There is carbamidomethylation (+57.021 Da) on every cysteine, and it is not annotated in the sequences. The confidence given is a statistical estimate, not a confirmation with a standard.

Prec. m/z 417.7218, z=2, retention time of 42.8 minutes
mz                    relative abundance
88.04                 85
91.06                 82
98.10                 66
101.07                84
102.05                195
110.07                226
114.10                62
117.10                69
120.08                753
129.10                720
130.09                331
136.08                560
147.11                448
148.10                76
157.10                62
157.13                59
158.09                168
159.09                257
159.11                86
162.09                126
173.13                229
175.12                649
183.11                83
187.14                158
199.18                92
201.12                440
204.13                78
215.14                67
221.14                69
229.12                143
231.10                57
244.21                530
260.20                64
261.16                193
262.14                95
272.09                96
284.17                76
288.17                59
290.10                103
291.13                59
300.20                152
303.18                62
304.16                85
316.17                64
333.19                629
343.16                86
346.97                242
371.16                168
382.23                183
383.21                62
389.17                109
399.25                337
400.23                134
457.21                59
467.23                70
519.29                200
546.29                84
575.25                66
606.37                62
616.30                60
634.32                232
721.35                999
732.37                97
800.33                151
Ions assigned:
88.04  Imm-D
129.10  y1-H2O
130.09  y1-NH3
147.11  y1
159.09  Imm-W
173.13  a2
183.11  b2-H2O
201.12  b2
272.09  SDS-H2O internal
290.10  SDS internal
316.17  y2-NH3
333.19  y2
389.17  SDSV internal
519.29  y4
634.32  y5
721.35  y6
Ranked matches: {"ISDSVWK": "98%"}
PTMs: none
Precursor error: +0.9 ppm
Species: Entamoeba histolytica
Precursor neutral mass: 833.429 Da

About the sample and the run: Organism of origin: Entamoeba histolytica HM-1:IMSS. The peptides result from digestion with trypsin. Instrument used: Orbitrap Fusion Lumos.